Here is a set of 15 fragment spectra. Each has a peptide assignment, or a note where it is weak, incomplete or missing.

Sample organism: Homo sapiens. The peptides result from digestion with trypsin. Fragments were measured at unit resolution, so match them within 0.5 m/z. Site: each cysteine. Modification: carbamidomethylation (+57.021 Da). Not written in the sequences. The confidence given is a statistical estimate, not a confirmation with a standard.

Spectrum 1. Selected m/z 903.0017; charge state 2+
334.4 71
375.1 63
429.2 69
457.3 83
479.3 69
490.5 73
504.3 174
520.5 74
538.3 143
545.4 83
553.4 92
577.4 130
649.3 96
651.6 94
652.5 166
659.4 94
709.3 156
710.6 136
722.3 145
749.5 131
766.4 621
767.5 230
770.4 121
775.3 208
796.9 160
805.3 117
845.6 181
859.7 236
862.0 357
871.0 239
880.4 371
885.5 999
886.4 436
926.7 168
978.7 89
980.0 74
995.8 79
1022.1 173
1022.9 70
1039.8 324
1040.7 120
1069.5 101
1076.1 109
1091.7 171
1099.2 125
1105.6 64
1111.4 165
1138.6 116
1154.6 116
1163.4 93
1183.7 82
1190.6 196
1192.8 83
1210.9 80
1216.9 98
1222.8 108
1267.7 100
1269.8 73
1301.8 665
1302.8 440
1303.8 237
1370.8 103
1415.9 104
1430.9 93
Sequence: [Acetyl]-SFNIPLLVLGGGGYTVR
How sure: probable, 85%
Not ruled out: nothing close
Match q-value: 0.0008 | Precursor neutral mass: 1803.989 Da
Peak annotations: 538.3 -> y4, 652.5 -> y6, 709.3 -> y7, 766.4 -> y8, 978.7 -> y10, 1091.7 -> y11, 1301.8 -> y13, 651.6 -> y13++, 504.3 -> b4, 926.7 -> b8, 1039.8 -> b9, 1210.9 -> b12, 1267.7 -> b13, 1430.9 -> b14, 520.5 -> y4-H2O, 577.4 -> y5-H2O, 1192.8 -> b12-H2O, 767.5 -> y8 iso1, 1040.7 -> b9 iso1, 1302.8 -> y13 iso1

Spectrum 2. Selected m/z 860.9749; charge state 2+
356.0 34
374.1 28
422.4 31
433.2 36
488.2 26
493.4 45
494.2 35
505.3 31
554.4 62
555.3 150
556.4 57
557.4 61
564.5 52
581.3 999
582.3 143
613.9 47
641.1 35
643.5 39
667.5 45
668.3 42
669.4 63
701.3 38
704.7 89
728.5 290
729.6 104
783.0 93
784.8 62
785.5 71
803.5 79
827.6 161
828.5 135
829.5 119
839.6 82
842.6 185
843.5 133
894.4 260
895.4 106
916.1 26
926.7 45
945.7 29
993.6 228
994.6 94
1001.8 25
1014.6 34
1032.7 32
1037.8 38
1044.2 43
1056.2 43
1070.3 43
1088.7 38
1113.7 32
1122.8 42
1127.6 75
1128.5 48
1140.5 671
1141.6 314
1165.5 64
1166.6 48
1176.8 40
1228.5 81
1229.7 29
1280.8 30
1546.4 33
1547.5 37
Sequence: [Delta:H(2)C(2)]-LGPQASSQVVM[Oxidation]PPLVR
How sure: probable, 90%
Not ruled out: nothing close
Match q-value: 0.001 | Precursor neutral mass: 1719.935 Da
Peak annotations: 581.3 -> y5, 728.5 -> y6, 827.6 -> y7, 1141.6 -> y10, 1228.5 -> y11, 493.4 -> b5, 894.4 -> b9, 993.6 -> b10, 1140.5 -> b11, 582.3 -> y5 iso1, 729.6 -> y6 iso1, 895.4 -> b9 iso1, 994.6 -> b10 iso1

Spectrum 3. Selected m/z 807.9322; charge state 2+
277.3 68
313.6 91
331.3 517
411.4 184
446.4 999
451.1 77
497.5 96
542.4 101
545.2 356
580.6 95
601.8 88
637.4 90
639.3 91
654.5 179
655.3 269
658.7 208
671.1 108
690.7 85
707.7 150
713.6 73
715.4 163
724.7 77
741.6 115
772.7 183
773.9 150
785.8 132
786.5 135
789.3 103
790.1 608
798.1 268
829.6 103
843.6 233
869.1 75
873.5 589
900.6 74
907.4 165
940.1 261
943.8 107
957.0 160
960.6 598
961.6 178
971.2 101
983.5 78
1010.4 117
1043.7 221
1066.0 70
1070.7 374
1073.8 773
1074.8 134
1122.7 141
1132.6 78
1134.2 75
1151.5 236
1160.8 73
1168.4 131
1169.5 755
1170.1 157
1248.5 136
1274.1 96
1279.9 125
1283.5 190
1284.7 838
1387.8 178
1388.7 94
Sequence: LLDAQ[Deamidated]LSTGGIVDPSK
How sure: probable, 95%
Not ruled out: nothing close
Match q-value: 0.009 | Precursor neutral mass: 1613.850 Da
Peak annotations: 331.3 -> y3, 446.4 -> y4, 545.2 -> y5, 658.7 -> y6, 715.4 -> y7, 772.7 -> y8, 873.5 -> y9, 960.6 -> y10, 1073.8 -> y11, 542.4 -> b5, 655.3 -> b6, 843.6 -> b8, 900.6 -> b9, 1070.7 -> b11, 1169.5 -> b12, 1284.7 -> b13, 724.7 -> b7-H2O, 637.4 -> b6-H2O or y13++, 961.6 -> y10 iso1, 1074.8 -> y11 iso1

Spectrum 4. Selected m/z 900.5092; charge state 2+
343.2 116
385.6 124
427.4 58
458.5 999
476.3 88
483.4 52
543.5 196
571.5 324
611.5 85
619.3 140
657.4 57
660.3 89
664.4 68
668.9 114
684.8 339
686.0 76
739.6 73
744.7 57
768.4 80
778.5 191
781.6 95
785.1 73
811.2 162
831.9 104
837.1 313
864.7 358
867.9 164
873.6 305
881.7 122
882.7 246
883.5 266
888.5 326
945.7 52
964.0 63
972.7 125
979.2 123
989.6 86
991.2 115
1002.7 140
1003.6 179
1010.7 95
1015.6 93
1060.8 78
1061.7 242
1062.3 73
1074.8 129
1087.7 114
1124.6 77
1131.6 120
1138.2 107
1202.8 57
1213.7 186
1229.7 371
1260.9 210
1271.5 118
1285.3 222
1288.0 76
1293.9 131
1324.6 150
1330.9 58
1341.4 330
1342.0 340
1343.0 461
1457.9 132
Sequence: LLLEAQ[Deamidated]AATGFLLDPVK
How sure: probable, 95%
Not ruled out: nothing close
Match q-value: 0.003 | Precursor neutral mass: 1799.004 Da
Peak annotations: 343.2 -> y3, 458.5 -> y4, 571.5 -> y5, 684.8 -> y6, 831.9 -> y7, 888.5 -> y8, 989.6 -> y9, 1060.8 -> y10, 1131.6 -> y11, 1260.9 -> y12, 1229.7 -> b12, 1343.0 -> b13, 1457.9 -> b14, 972.7 -> y9-NH3

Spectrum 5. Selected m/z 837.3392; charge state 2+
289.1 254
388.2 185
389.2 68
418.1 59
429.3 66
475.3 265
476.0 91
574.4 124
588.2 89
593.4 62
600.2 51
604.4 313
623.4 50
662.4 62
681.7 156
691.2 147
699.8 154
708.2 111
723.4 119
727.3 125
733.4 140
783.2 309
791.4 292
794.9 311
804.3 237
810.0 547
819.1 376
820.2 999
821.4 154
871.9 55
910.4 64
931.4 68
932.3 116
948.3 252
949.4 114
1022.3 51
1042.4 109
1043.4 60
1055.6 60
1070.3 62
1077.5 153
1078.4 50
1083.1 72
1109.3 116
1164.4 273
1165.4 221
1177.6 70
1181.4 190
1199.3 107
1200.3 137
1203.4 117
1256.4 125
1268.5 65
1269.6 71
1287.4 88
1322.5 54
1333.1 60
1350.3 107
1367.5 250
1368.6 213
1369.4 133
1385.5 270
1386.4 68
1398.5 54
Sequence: GW[Dioxidation]SM[Oxidation]SEQSEESVGGR
How sure: probable, 90%
Not ruled out: nothing close
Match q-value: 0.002 | Precursor neutral mass: 1672.664 Da
Peak annotations: 289.1 -> y3, 388.2 -> y4, 475.3 -> y5, 604.4 -> y6, 733.4 -> y7, 820.2 -> y8, 948.3 -> y9, 1077.5 -> y10, 1164.4 -> y11, 1398.5 -> y13, 699.8 -> y13++, 1070.3 -> b9, 1199.3 -> b10, 1385.5 -> b12, 931.4 -> y9-NH3, 708.2 -> b6-H2O, 1181.4 -> b10-H2O, 1268.5 -> b11-H2O, 1367.5 -> b12-H2O, 1042.4 -> a9, 389.2 -> y4 iso1, 949.4 -> y9 iso1, 1078.4 -> y10 iso1, 1165.4 -> y11 iso1, 1368.6 -> b12-H2O iso1, 1386.4 -> b12 iso1

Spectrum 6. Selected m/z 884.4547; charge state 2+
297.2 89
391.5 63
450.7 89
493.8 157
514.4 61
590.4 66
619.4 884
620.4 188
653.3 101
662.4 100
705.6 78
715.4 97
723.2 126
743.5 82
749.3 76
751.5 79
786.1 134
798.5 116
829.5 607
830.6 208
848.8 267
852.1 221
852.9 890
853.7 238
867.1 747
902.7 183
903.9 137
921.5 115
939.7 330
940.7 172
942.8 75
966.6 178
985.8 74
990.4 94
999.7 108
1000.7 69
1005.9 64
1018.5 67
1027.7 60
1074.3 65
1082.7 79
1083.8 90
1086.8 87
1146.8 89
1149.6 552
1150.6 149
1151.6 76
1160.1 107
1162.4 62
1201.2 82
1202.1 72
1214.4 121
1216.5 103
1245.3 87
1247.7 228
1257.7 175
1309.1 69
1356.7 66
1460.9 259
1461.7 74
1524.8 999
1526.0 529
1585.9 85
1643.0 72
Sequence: APVGPVTM[Oxidation]GLPLPM[Dioxidation]DPK
How sure: probable, 85%
Not ruled out: nothing close
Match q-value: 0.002 | Precursor neutral mass: 1766.895 Da
Peak annotations: 619.4 -> y5, 829.5 -> y7, 999.7 -> y9, 1146.8 -> y10, 1247.7 -> y11, 939.7 -> b10, 1149.6 -> b12, 1524.8 -> b15, 715.4 -> y6-NH3, 751.5 -> b8-H2O, 297.2 -> a4, 798.5 -> a9, 620.4 -> y5 iso1, 830.6 -> y7 iso1, 940.7 -> b10 iso1, 1000.7 -> y9 iso1, 1150.6 -> b12 iso1, 1526.0 -> b15 iso1

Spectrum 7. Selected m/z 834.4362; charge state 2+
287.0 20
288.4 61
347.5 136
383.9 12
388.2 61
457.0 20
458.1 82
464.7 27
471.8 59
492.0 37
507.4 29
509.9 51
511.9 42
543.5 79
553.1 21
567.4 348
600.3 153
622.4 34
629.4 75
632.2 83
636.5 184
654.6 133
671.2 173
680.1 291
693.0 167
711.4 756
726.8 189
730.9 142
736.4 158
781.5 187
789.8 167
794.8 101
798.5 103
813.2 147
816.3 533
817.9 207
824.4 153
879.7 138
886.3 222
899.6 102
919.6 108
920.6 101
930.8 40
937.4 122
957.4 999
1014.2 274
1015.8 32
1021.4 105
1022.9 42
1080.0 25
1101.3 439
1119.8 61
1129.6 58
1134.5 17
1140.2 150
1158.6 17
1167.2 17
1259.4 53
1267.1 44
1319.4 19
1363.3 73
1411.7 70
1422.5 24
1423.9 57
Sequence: [Delta:H(2)C(2)]-LFDESILIGSGYTAR
How sure: probable, 90%
Not ruled out: nothing close
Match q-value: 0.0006 | Precursor neutral mass: 1666.858 Da
Peak annotations: 567.4 -> y5, 711.4 -> y7, 824.4 -> y8, 937.4 -> y9, 287.0 -> b2, 957.4 -> b8, 1101.3 -> b10, 1158.6 -> b11, 919.6 -> y9-H2O, 600.3 -> b5-H2O

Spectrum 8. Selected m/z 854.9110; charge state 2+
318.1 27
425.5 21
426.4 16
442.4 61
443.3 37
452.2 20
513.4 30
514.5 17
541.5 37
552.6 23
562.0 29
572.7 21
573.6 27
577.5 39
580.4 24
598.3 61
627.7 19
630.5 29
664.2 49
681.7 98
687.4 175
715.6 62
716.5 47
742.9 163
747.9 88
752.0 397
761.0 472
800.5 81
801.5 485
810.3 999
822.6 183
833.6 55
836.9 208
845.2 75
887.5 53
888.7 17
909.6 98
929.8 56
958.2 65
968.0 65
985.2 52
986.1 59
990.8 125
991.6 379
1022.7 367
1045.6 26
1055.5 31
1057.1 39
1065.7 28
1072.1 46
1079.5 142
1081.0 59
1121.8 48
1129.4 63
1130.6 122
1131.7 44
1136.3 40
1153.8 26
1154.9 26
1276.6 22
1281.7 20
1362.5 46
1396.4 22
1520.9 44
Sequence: [Acetyl]-RYASGSSASLGGPESAVA
How sure: probable, 85%
Not ruled out: nothing close
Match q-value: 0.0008 | Precursor neutral mass: 1707.807 Da
Peak annotations: 630.5 -> y7, 687.4 -> y8, 800.5 -> y9, 887.5 -> y10, 1045.6 -> y12, 1276.6 -> y15, 577.5 -> b5, 664.2 -> b6, 822.6 -> b8, 909.6 -> b9, 1022.7 -> b10, 1079.5 -> b11, 681.7 -> b14++, 1520.9 -> b16, 761.0 -> b16++, 810.3 -> b17++, 752.0 -> b16-H2O++, 801.5 -> b17-H2O++

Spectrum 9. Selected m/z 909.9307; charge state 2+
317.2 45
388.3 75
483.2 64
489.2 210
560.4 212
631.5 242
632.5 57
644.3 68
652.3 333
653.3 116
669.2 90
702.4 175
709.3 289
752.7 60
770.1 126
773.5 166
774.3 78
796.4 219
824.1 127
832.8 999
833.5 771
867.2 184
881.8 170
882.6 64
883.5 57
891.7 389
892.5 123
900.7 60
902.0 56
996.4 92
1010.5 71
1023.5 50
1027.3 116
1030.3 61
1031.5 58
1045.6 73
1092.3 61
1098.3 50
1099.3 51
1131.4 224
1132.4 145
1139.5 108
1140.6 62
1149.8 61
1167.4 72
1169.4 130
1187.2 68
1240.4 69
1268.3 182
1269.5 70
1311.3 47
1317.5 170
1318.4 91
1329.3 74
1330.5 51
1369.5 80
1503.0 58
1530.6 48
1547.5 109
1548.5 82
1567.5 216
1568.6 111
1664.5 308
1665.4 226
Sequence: GPPPTTEEE[Methyl]ASGPPGEPR
How sure: possible, 45%
Not ruled out: GPPPTTEE[Methyl]EASGPPGEPR [possible, 40%]
Precursor neutral mass: 1817.847 Da
Peak annotations under the best match: 652.3 -> y6, 709.3 -> y7, 796.4 -> y8, 867.2 -> y9, 1010.5 -> y10, 1139.5 -> y11, 1268.3 -> y12, 1369.5 -> y13, 1567.5 -> y15, 1664.5 -> y16, 832.8 -> y16++, 881.8 -> y17++, 1023.5 -> b10, 1167.4 -> b12, 1547.5 -> b16, 1092.3 -> b11-H2O, 900.7 -> prec-H2O++, 653.3 -> y6 iso1, 1140.6 -> y11 iso1, 1269.5 -> y12 iso1, 1548.5 -> b16 iso1, 1568.6 -> y15 iso1, 1665.4 -> y16 iso1

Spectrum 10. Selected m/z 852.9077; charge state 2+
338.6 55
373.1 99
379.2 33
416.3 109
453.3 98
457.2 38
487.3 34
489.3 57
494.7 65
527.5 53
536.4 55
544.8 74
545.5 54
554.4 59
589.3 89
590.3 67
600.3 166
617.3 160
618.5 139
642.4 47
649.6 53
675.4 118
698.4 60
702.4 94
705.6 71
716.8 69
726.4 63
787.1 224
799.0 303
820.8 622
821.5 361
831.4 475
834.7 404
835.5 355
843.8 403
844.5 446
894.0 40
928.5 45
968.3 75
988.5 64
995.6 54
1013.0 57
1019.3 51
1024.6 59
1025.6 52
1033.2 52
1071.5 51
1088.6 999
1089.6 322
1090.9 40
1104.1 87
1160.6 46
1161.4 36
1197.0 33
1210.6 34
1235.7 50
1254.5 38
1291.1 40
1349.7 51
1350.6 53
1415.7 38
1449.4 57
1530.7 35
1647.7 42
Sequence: LLENM[Oxidation]PM[Dioxidation]PWEQIR
How sure: possible, 55%
Not ruled out: LLENM[Oxidation]PMPW[Dioxidation]EQIR [unlikely, 30%]
Precursor neutral mass: 1703.801 Da
Peak annotations under the best match: 416.3 -> y3, 545.5 -> y4, 1088.6 -> y8, 544.8 -> y8++, 1235.7 -> y9, 1349.7 -> y10, 675.4 -> y10++, 617.3 -> b5, 1160.6 -> b9, 1530.7 -> b12, 1071.5 -> y8-NH3, 453.3 -> b4-NH3, 600.3 -> b5-NH3, 589.3 -> a5, 843.8 -> prec-H2O++, 1089.6 -> y8 iso1, 1161.4 -> b9 iso1, 1350.6 -> y10 iso1

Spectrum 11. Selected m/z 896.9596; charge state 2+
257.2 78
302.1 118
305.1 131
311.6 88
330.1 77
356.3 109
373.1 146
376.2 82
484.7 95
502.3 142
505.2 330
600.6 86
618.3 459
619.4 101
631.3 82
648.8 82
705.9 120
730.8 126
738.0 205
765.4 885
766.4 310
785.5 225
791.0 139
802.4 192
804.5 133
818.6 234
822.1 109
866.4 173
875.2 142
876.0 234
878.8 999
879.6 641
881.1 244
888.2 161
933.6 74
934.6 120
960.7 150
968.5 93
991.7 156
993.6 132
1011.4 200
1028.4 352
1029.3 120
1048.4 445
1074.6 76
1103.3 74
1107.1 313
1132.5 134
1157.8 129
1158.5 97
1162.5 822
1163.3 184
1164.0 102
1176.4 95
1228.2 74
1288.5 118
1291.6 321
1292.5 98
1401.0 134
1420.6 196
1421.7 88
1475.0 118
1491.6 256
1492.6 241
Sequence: [Delta:H(2)C(2)]-QFAEENGLLFLEASAK
How sure: probable, 85%
Not ruled out: nothing close
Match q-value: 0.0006 | Precursor neutral mass: 1791.905 Da
Peak annotations: 305.1 -> y3, 376.2 -> y4, 505.2 -> y5, 618.3 -> y6, 765.4 -> y7, 878.8 -> y8, 991.7 -> y9, 1048.4 -> y10, 1162.5 -> y11, 1291.6 -> y12, 1420.6 -> y13, 1491.6 -> y14, 302.1 -> b2, 373.1 -> b3, 502.3 -> b4, 631.3 -> b5, 802.4 -> b7, 1028.4 -> b9, 1288.5 -> b11, 356.3 -> b3-NH3, 1011.4 -> b9-NH3, 1158.5 -> b10-NH3, 888.2 -> prec-H2O++, 619.4 -> y6 iso1, 766.4 -> y7 iso1, 879.6 -> y8 iso1, 1029.3 -> b9 iso1, 1163.3 -> y11 iso1, 1292.5 -> y12 iso1, 1421.7 -> y13 iso1, 1492.6 -> y14 iso1

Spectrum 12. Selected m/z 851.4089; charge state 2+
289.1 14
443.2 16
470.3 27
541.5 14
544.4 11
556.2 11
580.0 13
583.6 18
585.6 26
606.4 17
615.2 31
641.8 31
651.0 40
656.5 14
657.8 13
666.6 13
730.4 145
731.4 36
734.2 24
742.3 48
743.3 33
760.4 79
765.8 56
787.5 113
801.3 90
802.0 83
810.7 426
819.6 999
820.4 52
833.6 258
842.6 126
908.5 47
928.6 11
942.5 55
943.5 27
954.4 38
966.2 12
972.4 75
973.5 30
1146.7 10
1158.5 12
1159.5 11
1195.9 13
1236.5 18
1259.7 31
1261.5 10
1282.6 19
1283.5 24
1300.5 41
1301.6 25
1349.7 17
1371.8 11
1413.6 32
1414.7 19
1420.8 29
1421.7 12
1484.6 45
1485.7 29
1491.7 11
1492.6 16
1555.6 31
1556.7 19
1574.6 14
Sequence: [Acetyl]-ERDLGM[Oxidation]PDGEAALAAK
How sure: probable, 85%
Not ruled out: nothing close
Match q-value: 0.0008 | Precursor neutral mass: 1700.803 Da
Peak annotations: 289.1 -> y3, 730.4 -> y8, 942.5 -> y10, 1259.7 -> y13, 765.8 -> y15++, 760.4 -> b6, 972.4 -> b8, 1158.5 -> b10, 1300.5 -> b12, 651.0 -> b12++, 1413.6 -> b13, 1484.6 -> b14, 1555.6 -> b15, 742.3 -> b6-H2O, 954.4 -> b8-H2O, 1282.6 -> b12-H2O, 1283.5 -> b12-NH3, 842.6 -> prec-H2O++, 731.4 -> y8 iso1, 943.5 -> y10 iso1, 973.5 -> b8 iso1, 1301.6 -> b12 iso1, 1414.7 -> b13 iso1, 1485.7 -> b14 iso1, 1556.7 -> b15 iso1

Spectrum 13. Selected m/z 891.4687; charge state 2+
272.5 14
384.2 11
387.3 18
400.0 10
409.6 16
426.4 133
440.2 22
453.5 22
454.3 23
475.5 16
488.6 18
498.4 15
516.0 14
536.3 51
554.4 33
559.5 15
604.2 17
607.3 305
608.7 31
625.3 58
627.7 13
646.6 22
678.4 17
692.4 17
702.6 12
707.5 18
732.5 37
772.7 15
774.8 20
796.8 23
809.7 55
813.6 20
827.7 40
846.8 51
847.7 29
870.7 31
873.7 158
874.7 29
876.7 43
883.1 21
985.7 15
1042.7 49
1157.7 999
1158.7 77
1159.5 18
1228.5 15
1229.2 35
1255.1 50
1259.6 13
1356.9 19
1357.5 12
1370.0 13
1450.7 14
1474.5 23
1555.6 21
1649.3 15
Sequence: no peptide assigned
Precursor neutral mass: 1780.923 Da

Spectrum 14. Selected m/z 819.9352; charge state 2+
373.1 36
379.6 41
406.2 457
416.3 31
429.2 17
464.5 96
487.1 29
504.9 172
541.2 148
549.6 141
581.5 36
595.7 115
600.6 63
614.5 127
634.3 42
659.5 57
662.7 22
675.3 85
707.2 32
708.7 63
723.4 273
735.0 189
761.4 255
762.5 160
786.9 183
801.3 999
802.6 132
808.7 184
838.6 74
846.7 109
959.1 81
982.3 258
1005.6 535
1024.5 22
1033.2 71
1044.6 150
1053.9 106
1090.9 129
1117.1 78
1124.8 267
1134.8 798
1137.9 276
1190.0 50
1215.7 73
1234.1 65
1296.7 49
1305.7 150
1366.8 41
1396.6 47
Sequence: [Delta:H(2)C(2)]-ESYVETELIFALAK
How sure: probable, 90%
Not ruled out: nothing close
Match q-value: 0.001 | Precursor neutral mass: 1637.856 Da
Peak annotations: 549.6 -> y5, 1005.6 -> y9, 1134.8 -> y10, 406.2 -> b3, 634.3 -> b5, 1215.7 -> y11-H2O, 487.1 -> b4-H2O

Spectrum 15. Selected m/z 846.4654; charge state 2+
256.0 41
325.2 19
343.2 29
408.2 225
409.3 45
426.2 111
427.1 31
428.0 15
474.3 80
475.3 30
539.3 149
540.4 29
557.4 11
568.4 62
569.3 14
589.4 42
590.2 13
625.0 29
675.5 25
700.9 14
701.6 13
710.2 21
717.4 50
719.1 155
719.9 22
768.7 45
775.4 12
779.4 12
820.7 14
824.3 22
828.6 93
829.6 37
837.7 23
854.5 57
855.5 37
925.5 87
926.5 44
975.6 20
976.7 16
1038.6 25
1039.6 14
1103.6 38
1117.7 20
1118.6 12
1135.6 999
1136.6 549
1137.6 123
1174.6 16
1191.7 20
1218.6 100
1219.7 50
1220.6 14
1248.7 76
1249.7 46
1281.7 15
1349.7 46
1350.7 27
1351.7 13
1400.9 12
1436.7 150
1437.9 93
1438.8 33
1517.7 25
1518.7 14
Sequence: EEGKLPSLGNAPAPRR
How sure: probable, 90%
Not ruled out: nothing close
Precursor neutral mass: 1690.916 Da
Peak annotations: 1038.6 -> y10, 1135.6 -> y11, 568.4 -> y11++, 1248.7 -> y12, 625.0 -> y12++, 717.4 -> y14++, 854.5 -> b8, 1517.7 -> b15, 1117.7 -> y11-H2O, 426.2 -> b4-H2O, 539.3 -> b5-H2O, 855.5 -> b8 iso1, 1039.6 -> y10 iso1, 1136.6 -> y11 iso1, 1249.7 -> y12 iso1, 1518.7 -> b15 iso1